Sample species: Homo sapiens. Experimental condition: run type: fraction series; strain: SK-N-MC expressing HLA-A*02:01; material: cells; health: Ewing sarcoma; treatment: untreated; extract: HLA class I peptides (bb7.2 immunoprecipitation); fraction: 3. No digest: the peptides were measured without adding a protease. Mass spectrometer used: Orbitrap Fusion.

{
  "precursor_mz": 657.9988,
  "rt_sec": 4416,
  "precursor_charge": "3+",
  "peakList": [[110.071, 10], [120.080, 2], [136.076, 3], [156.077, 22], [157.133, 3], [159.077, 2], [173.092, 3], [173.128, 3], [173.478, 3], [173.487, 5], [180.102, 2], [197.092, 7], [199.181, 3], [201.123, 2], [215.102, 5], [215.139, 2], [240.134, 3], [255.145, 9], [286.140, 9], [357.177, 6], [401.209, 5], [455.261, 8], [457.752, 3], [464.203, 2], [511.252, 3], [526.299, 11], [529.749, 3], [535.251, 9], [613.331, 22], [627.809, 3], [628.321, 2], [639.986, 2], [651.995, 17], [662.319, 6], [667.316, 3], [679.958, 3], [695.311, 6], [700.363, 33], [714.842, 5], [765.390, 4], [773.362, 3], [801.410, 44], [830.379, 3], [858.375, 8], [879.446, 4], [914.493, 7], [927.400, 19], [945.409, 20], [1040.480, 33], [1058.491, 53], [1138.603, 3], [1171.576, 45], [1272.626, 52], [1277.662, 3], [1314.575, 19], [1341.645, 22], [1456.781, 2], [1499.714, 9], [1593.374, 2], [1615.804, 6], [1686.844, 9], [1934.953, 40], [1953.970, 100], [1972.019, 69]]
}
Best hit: [Acetyl]-ATAASNHYSLLTSSASIVH [99%]
Modified residues: acetylation on the N-terminus
Precursor error: +2.4 ppm
Cleavages seen: 14 of 18
Protein match: POU domain, class 3, transcription factor 2 (POU3F2, P20265)
Marked peaks: imm(H) = 110.07; imm(Y) = 136.08; y1 = 156.08; int. AS = 159.08; int. TA = 173.09; int. SL-CO = 173.13; b2-H2O = 197.09; int. SL = 201.12; b2 = 215.10; int. LT = 215.14; y2 = 255.15; b3 = 286.14; b4 = 357.18; y8++ = 401.21; y4 = 455.26; y9++ = 457.75; b9-H2O++ = 464.20; y5 = 526.30; b10++ = 529.75; y6 = 613.33; b12-H2O++ = 627.81; p-H2O+++ = 652.00; a7 = 667.32; b7 = 695.31; y7 = 700.36; b14-H2O++ = 714.84; y8 = 801.41; a8 = 830.38; b8 = 858.38; y17++ = 879.45; y9 = 914.49; b9-H2O = 927.40; b9 = 945.41; b10-H2O = 1040.48; b10 = 1058.49; b11 = 1171.58; b12 = 1272.63; b13-H2O = 1341.65; b15-H2O = 1499.71; y15 = 1615.80; y16 = 1686.84